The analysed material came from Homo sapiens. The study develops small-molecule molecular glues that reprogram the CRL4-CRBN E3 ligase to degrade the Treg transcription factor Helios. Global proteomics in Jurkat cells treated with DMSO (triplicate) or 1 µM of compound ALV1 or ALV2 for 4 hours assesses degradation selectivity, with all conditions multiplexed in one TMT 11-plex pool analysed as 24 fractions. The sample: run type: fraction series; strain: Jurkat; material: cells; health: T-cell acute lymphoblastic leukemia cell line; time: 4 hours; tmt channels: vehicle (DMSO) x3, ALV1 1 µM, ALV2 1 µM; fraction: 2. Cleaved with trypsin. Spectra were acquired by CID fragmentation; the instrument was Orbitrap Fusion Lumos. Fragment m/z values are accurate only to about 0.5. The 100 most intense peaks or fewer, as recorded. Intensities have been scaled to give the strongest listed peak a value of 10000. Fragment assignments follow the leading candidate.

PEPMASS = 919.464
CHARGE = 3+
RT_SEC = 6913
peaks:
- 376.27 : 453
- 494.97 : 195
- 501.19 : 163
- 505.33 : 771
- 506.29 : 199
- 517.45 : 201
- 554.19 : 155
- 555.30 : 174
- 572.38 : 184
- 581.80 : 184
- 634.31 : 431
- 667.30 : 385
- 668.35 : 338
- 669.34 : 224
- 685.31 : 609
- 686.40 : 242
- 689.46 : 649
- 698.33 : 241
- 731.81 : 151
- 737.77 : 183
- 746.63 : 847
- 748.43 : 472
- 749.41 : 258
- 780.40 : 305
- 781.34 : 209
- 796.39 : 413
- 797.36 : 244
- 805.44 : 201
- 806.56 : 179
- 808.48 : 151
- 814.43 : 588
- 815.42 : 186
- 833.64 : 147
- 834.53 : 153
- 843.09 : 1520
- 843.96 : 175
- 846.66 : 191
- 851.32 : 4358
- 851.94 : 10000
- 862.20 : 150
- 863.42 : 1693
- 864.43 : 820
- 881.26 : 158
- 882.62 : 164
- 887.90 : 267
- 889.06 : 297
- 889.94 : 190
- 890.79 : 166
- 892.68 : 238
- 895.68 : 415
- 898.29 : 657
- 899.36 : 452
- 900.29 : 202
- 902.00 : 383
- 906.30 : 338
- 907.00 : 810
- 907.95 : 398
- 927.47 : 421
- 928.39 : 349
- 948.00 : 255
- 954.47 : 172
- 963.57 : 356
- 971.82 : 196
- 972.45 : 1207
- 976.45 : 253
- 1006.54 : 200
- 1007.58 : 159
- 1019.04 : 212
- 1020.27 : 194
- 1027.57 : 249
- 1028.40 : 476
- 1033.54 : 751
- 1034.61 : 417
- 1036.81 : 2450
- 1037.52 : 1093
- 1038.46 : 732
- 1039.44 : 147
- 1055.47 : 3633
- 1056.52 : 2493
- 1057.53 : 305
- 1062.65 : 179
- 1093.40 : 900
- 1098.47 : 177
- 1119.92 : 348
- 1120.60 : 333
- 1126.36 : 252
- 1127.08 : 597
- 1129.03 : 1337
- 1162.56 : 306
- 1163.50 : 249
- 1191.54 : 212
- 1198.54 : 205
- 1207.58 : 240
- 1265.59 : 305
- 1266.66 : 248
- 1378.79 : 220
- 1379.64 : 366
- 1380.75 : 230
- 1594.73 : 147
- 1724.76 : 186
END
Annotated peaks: 376.27 [y1] | 505.33 [y2] | 506.29 [y2+i] | 517.45 [y7^2] | 634.31 [y3] | 667.30 [b7-H2O] | 685.31 [b7] | 686.40 [b7+i] | 689.46 [y10^2] | 746.63 [y11^2] | 748.43 [y4] | 749.41 [y4+i] | 796.39 [b8-H2O] | 814.43 [b8] | 815.42 [b8+i] | 851.32 [y13^2] | 863.42 [y5] | 864.43 [y5+i] | 927.47 [b9] | 972.45 [y15^2] | 976.45 [y6] | 1033.54 [y7] | 1034.61 [y7+i] | 1036.81 [y16^2] | 1037.52 [b10-H2O] | 1055.47 [b10] | 1056.52 [b10+i] | 1093.40 [y17^2] | 1129.03 [y18^2] | 1162.56 [y8] | 1163.50 [y8+i] | 1265.59 [b12] | 1266.66 [b12+i] | 1379.64 [b13] | 1380.75 [b13+i]
Call: TQDGVALEIQPLNSQEGIDNEEK[TMT6plex] (99%)
Intensity explained: 52%; Bonds covered: 16 of 22; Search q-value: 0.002; Taxon: Homo sapiens; Observed mass: 2755.370 Da; Residues whose order the peaks leave open: T1-V5, P11-L12, S14-Q15